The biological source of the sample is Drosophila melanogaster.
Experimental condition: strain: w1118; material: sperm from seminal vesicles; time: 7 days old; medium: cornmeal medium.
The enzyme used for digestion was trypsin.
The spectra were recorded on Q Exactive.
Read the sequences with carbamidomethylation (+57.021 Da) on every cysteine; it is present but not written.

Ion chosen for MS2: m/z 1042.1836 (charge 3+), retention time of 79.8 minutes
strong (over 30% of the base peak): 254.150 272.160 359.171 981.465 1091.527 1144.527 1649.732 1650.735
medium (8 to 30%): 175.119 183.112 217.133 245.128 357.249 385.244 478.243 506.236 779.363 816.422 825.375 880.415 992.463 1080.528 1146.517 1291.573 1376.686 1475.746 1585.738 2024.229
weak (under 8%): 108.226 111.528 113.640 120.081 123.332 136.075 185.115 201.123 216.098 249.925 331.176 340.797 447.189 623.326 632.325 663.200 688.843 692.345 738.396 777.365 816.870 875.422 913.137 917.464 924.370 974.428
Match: LSALPSDKYSVTNVPFNFYTTSEM(ox)LQR
Assignment confidence: 90%
Formula: C140H214N34O45S; Theoretical neutral mass: 3123.5223 Da; Precursor mass error: +2.1 ppm; Organism: Drosophila melanogaster; Precursor neutral mass: 3123.529 Da; Stretches of unproven order: L1-S2, P5-N13, P15-N17, E23-Q26
Marked peaks:
m/z 254.150: b3-H2O
m/z 272.160: b3
m/z 981.465: y8
m/z 1144.527: y9
m/z 1649.732: y13
m/z 359.171: internal-PFN
m/z 825.375: y13 2+
m/z 357.249: a4
m/z 385.244: b4
m/z 1475.746: b14
m/z 217.133: internal-PF-CO
m/z 779.363: y6
m/z 880.415: y7
m/z 183.112: b2-H2O
m/z 245.128: internal-PF
m/z 1376.686: b13
m/z 1291.573: y10
m/z 506.236: internal-PFNF
m/z 1080.528: y9-CH4SO
m/z 816.422: y7-CH4SO
m/z 175.119: y1
m/z 917.464: b17 2+
m/z 692.345: y5
m/z 738.396: b14 2+
m/z 216.098: internal-TN
m/z 688.843: b13 2+
m/z 816.870: y13-NH3 2+
m/z 623.326: b12-NH3 2+
m/z 201.123: b2
m/z 136.075: immonium Y
m/z 120.081: immonium F